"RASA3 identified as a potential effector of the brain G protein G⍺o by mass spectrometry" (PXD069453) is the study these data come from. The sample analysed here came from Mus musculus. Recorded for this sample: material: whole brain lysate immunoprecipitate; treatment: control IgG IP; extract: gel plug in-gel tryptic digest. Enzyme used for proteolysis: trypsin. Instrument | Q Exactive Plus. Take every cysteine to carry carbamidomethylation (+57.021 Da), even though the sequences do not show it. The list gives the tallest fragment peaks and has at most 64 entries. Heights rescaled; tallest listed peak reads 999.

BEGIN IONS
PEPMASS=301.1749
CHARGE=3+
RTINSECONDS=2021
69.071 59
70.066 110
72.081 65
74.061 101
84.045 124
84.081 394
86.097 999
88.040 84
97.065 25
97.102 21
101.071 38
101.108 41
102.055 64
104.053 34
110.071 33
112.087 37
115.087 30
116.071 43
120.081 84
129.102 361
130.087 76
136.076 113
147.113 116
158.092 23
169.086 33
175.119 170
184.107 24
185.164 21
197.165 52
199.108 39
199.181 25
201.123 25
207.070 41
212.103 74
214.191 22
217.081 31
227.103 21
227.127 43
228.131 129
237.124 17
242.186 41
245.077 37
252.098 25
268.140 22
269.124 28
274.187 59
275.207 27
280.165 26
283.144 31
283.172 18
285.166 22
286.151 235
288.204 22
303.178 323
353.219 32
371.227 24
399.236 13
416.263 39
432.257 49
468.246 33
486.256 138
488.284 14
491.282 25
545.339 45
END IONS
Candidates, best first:
  KIEDLQR (very strong)
Modified residues: none | Elemental formula: C38H68N12O13 | Cleavages seen: 5 of 6 | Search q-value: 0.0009 | Precursor neutral mass: 900.503 Da | Order not shown by the fragments: K1-I2
Annotated peaks: 84.045 (immonium E-18); 84.081 (immonium K-17); 86.097 (immonium L/I); 88.040 (immonium D); 101.071 (immonium Q); 101.108 (a1); 102.055 (immonium E); 112.087 (immonium R-17); 158.092 (y1-17); 175.119 (y1); 214.191 (a2); 217.081 (int ED-28); 242.186 (b2); 245.077 (int ED); 285.166 (y2-18); 286.151 (y2-17); 303.178 (y2); 353.219 (b3-18); 371.227 (b3); 399.236 (y3-17); 416.263 (y3); 468.246 (b4-18); 486.256 (b4)